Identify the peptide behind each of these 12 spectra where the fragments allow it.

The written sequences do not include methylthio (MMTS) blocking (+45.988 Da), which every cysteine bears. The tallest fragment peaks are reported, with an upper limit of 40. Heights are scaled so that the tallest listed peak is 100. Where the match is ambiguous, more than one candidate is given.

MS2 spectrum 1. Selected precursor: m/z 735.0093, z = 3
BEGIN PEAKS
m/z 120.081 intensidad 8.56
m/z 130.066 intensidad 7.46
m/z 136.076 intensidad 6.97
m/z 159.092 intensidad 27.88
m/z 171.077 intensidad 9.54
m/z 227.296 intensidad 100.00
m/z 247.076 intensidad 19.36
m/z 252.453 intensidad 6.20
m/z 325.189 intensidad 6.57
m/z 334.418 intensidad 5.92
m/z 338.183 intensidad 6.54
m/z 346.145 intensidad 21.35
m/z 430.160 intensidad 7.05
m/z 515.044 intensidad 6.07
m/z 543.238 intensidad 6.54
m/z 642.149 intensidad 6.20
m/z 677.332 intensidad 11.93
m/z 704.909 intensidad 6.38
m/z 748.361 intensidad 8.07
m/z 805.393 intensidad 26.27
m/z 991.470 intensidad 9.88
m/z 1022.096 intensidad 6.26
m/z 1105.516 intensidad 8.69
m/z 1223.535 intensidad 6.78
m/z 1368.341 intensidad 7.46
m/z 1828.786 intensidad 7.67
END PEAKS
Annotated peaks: nothing assigned
Plausible peptides: unidentified

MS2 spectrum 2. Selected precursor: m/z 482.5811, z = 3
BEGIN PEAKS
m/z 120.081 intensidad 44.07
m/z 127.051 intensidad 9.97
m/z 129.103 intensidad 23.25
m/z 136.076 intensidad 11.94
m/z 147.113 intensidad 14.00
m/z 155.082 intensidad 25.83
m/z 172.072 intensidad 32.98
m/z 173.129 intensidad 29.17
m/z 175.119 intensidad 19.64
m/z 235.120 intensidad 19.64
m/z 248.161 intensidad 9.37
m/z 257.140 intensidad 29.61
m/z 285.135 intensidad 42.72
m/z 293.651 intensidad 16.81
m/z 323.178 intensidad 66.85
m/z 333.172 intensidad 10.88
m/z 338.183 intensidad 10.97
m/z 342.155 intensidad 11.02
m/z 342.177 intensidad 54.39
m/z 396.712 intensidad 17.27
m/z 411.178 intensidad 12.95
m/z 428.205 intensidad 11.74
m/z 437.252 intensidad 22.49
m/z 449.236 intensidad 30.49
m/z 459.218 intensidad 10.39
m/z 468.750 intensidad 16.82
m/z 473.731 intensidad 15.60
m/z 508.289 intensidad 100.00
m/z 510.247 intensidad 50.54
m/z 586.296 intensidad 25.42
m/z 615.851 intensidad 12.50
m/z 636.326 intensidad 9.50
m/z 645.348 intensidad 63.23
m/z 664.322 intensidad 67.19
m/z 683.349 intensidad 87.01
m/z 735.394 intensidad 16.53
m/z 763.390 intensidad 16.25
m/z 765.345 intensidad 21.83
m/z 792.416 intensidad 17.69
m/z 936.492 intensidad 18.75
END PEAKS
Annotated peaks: nothing assigned
Plausible peptides: unassigned

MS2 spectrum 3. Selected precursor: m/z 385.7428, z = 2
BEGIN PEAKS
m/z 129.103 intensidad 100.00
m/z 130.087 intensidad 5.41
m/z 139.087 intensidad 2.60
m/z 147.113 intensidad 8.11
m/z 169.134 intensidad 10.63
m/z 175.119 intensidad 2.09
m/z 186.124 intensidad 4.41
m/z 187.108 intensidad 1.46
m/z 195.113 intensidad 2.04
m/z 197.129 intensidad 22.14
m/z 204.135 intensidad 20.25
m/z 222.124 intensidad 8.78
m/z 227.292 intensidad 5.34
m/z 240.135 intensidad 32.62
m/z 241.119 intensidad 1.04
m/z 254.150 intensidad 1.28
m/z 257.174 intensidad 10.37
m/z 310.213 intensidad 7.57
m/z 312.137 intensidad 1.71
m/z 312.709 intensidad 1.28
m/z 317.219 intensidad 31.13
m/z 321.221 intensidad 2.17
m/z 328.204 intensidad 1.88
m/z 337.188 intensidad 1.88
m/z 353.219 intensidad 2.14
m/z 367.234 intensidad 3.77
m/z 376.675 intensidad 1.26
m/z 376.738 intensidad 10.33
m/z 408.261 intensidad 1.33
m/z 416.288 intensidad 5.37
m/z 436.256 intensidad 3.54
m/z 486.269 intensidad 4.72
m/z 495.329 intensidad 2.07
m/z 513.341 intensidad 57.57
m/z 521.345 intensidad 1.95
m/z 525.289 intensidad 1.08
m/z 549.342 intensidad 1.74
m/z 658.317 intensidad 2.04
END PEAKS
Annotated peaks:
* 147.113 = y1
* 204.135 = y2
* 317.219 = y3
* 416.288 = y4
* 513.341 = y5
* 257.174 = y5++
* 321.221 = y6++
* 129.103 = y1-H2O
* 130.087 = y1-NH3
* 186.124 = y2-H2O
* 187.108 = y2-NH3
* 312.709 = y6-NH3++
* 240.135 = b2-H2O
* 241.119 = b2-NH3
* 337.188 = b3-H2O
* 436.256 = b4-H2O
* 549.342 = b5-H2O
* 376.738 = prec-H2O++
* 169.134 = PV-CO internal
* 197.129 = PV internal
* 310.213 = PVI internal
* 367.234 = PVIG internal
Plausible peptides:
1) EKPVIGK | 0.99
Chemical formula: C35H63N9O10
Theoretical neutral mass: 769.4698 Da
Precursor mass error: +1.6 ppm
Intensity explained: 89%

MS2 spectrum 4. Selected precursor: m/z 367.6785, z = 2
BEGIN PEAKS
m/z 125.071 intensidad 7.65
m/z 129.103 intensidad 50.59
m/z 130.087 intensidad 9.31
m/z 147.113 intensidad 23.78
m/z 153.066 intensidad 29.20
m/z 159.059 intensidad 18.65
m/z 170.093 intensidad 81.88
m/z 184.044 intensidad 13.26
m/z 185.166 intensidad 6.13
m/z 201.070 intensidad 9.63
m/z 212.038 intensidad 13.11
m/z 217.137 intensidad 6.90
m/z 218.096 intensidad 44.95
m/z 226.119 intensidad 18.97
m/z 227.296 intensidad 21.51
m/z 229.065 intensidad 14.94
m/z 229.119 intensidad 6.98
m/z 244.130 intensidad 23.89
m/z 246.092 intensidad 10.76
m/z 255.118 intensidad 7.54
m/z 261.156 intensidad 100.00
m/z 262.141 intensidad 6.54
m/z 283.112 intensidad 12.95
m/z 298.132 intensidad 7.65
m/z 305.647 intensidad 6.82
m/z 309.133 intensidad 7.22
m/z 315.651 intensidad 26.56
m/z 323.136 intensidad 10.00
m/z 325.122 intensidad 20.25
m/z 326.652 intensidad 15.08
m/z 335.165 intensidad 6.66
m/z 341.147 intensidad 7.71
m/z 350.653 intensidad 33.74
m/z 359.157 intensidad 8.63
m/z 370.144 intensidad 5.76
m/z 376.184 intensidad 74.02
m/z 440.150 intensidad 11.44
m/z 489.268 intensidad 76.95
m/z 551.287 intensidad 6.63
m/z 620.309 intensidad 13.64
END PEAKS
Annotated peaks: nothing assigned
Plausible peptides: not identified

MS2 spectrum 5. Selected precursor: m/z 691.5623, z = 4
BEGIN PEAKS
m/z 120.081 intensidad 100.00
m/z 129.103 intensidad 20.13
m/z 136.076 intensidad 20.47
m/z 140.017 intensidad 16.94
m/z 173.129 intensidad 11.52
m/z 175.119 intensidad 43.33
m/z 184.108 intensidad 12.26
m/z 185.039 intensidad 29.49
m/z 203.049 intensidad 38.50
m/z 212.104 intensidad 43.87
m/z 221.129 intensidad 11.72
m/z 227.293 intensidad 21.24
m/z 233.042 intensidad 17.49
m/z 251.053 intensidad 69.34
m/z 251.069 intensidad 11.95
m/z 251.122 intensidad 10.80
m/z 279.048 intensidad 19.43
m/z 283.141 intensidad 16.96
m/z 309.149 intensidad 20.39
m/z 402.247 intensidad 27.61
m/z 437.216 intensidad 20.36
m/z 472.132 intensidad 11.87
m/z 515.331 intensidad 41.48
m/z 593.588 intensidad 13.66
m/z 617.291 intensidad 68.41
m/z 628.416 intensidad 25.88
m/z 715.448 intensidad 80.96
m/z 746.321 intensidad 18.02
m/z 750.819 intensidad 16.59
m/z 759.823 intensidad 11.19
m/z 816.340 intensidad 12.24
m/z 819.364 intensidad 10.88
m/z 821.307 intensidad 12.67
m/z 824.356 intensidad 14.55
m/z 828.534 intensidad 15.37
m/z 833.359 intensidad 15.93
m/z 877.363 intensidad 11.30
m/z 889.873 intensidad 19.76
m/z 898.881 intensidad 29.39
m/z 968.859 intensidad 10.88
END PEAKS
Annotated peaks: nothing assigned
Plausible peptides: not identified

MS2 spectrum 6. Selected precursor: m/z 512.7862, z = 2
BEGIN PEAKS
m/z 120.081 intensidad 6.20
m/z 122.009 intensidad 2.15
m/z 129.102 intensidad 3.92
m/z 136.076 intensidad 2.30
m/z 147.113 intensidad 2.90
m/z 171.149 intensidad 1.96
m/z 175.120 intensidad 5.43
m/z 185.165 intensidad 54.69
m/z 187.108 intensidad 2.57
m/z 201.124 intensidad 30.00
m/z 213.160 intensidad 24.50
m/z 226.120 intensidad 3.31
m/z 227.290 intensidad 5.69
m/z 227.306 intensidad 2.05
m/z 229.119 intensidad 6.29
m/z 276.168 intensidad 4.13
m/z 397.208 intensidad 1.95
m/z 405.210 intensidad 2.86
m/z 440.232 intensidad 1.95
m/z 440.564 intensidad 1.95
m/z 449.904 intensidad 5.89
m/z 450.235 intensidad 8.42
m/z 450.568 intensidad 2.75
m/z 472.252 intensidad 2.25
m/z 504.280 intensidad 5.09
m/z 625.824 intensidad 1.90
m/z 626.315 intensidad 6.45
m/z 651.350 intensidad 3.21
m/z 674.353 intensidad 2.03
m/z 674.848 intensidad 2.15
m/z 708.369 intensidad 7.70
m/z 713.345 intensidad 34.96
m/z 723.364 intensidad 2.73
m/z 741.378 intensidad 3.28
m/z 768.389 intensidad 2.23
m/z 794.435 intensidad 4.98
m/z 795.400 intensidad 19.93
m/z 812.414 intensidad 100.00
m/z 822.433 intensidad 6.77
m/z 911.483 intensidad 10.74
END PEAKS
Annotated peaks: nothing assigned
Plausible peptides: none found

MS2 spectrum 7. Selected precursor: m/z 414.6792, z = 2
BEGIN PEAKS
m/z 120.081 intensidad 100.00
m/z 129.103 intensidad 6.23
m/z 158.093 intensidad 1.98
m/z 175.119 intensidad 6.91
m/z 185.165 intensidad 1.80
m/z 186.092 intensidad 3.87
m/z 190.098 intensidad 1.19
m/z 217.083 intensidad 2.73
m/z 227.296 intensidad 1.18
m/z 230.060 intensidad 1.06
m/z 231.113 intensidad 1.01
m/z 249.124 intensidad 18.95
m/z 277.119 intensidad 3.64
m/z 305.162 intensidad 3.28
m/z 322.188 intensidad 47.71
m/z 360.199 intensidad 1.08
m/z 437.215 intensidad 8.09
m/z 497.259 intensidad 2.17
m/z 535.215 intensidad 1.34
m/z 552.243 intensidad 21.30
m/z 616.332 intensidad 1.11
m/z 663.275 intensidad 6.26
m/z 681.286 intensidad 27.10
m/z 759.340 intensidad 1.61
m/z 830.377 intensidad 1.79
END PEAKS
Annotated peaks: nothing assigned
Plausible peptides: no confident match

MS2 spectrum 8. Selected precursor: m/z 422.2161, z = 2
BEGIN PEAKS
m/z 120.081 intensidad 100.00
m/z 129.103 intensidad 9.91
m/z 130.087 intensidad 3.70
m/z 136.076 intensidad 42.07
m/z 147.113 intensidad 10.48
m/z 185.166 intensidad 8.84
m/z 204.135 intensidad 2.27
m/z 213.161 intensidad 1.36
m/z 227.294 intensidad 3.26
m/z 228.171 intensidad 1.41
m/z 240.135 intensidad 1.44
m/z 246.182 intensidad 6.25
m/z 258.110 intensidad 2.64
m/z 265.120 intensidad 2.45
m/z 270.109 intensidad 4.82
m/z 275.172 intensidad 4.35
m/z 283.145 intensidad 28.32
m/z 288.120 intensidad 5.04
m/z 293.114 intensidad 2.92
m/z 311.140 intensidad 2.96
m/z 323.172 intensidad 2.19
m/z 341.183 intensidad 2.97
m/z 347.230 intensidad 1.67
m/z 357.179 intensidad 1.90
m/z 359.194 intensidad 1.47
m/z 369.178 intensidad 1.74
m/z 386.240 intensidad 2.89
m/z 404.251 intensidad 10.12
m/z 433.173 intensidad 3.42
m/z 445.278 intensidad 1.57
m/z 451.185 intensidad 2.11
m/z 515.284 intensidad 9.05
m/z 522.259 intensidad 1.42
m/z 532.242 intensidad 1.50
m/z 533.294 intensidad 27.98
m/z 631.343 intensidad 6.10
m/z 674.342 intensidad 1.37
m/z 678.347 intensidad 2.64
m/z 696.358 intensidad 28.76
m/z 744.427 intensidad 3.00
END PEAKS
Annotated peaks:
* 147.113 = y1
* 246.182 = y2
* 347.230 = y3
* 404.251 = y4
* 533.294 = y5
* 696.358 = y6
* 311.140 = b2
* 129.103 = y1-H2O
* 130.087 = y1-NH3
* 228.171 = y2-H2O
* 386.240 = y4-H2O
* 515.284 = y5-H2O
* 678.347 = y6-H2O
* 283.145 = a2
* 265.120 = YE-CO internal
* 270.109 = EGT-H2O internal
* 288.120 = EGT internal
* 293.114 = YE internal
* 451.185 = YEGT internal
* 120.081 = immonium F
* 136.076 = immonium Y
Plausible peptides:
1) FYEGTVK | 0.95
Chemical formula: C40H58N8O12
Theoretical neutral mass: 842.4174 Da
Precursor mass error: +0.3 ppm
Intensity explained: 85%

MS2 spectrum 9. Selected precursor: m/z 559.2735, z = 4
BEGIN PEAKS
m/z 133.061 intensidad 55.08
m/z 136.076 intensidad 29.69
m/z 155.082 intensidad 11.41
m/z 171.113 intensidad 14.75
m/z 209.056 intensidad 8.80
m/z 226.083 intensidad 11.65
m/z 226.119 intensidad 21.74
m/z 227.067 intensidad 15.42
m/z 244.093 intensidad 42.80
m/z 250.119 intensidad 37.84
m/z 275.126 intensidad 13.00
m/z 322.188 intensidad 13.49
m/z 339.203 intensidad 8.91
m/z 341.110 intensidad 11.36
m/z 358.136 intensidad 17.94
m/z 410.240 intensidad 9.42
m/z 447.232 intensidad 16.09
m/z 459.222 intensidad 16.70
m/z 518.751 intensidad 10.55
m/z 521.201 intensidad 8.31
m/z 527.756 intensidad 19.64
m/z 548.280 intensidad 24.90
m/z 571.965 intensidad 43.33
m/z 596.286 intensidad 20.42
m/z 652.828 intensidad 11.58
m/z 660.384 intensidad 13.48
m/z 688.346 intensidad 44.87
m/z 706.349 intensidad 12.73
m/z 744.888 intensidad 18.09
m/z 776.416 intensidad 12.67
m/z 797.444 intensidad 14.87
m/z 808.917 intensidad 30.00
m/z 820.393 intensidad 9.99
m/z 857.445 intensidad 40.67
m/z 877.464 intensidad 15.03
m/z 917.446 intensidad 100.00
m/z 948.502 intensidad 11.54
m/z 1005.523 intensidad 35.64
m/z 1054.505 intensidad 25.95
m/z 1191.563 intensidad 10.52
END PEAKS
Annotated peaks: nothing assigned
Plausible peptides: not identified

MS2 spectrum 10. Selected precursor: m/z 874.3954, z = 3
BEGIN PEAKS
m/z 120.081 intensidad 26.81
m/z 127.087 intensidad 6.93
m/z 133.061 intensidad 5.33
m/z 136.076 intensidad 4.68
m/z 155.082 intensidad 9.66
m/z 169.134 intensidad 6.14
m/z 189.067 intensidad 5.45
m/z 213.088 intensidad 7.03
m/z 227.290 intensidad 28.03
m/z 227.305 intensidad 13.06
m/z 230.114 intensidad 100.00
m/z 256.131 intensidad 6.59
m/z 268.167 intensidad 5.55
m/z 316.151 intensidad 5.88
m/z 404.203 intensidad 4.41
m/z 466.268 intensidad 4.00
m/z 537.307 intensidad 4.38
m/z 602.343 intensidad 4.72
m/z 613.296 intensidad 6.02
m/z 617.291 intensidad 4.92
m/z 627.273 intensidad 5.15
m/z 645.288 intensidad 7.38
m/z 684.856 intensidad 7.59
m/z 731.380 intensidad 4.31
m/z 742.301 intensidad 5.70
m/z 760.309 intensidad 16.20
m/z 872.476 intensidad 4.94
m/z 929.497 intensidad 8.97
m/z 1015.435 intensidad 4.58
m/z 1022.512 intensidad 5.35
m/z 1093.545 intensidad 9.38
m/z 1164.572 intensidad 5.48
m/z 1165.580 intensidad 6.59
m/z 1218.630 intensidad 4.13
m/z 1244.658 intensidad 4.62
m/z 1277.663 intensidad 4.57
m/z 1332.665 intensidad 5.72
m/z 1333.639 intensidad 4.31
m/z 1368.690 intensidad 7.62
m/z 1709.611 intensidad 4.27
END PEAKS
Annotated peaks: nothing assigned
Plausible peptides: no reliable match

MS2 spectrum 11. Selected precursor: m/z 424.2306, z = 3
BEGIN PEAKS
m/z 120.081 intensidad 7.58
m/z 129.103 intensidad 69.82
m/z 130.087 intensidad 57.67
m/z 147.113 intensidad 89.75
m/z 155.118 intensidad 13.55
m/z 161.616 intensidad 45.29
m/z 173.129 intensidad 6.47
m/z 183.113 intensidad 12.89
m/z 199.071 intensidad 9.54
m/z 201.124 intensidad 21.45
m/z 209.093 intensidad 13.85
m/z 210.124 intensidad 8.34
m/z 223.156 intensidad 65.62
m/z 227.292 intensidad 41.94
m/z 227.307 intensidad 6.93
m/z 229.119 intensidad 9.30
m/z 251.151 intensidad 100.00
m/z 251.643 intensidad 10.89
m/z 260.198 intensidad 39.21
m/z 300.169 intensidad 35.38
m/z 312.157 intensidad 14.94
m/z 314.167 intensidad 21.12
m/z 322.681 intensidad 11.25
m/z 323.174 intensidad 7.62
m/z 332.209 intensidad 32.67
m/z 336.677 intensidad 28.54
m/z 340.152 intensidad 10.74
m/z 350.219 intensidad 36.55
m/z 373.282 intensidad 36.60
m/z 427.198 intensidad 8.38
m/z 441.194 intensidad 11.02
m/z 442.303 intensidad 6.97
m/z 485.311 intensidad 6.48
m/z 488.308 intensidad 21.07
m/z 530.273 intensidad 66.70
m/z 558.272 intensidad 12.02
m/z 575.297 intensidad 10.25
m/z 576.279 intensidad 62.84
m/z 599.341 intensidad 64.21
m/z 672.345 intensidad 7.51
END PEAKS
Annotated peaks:
* 147.113 = y1
* 575.297 = y4
* 672.345 = y5
* 336.677 = y5++
* 599.341 = b6
* 129.103 = y1-H2O
* 130.087 = y1-NH3
* 558.272 = y4-NH3
* 323.174 = PPQ internal
Plausible peptides:
1) SSLTIPPQNWK | 0.45

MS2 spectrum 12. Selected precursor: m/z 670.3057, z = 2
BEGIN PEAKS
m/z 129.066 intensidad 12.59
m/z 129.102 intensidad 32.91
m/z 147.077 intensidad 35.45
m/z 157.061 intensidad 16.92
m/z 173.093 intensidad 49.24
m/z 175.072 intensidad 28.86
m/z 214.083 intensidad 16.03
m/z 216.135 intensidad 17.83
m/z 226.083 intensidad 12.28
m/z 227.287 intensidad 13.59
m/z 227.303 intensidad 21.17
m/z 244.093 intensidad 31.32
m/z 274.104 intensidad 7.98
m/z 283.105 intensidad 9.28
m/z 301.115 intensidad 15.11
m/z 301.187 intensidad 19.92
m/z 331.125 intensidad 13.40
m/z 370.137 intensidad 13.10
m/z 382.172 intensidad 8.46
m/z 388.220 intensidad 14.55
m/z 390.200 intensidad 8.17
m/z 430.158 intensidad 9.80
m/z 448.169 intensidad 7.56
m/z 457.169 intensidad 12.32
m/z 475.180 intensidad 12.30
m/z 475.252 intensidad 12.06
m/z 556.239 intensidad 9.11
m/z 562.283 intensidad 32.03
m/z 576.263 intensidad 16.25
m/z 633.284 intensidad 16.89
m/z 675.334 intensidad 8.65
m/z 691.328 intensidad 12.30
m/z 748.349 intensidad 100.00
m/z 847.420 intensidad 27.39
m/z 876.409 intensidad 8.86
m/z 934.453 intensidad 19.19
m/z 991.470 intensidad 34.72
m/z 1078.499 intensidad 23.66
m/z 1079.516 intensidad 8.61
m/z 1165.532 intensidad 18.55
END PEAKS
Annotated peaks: nothing assigned
Plausible peptides: unknown

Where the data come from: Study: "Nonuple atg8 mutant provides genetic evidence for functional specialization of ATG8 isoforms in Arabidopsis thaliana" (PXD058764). Biological source: Arabidopsis thaliana. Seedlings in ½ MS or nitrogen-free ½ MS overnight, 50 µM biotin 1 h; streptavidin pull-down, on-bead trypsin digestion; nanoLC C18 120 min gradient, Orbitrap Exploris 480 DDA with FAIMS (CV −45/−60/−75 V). Peptides were generated by digestion with trypsin. Note that the data were acquired on Orbitrap Exploris 480 with HCD fragmentation.